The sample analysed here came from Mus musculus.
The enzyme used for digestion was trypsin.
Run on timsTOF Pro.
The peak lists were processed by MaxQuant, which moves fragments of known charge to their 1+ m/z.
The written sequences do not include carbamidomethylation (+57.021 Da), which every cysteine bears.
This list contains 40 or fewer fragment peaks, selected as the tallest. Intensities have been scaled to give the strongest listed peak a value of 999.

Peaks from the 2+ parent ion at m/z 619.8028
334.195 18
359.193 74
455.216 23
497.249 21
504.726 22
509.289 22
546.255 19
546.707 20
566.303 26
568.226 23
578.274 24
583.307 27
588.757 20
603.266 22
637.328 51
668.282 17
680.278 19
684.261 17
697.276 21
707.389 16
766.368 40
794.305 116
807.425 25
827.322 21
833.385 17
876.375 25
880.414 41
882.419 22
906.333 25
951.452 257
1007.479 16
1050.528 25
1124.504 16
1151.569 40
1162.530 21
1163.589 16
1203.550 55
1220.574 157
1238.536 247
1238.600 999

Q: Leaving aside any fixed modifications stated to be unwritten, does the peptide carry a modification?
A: Modified: yes (lactylation on K2).

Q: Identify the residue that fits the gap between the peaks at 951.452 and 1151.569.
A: Spacing 200.117 -> lysine (K) with lactylation, residue mass 200.116.

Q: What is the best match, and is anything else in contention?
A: SK[+72.0211]ANEEYGLR
Probability correct: 0.90

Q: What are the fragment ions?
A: b3+ at 359.193, y5+ at 637.328, y6+ at 766.368, b7-H2O+ at 876.375, y7+ at 880.414, y8+ at 951.452, y9+ at 1151.569, parent+ at 1238.600

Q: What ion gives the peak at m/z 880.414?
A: At m/z 880.414: y7+, corresponding to the last 7 residues (NEEYGLR), charge 1+.

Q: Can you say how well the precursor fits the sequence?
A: A theoretical m/z of 619.8042 puts the error at -2.3 ppm.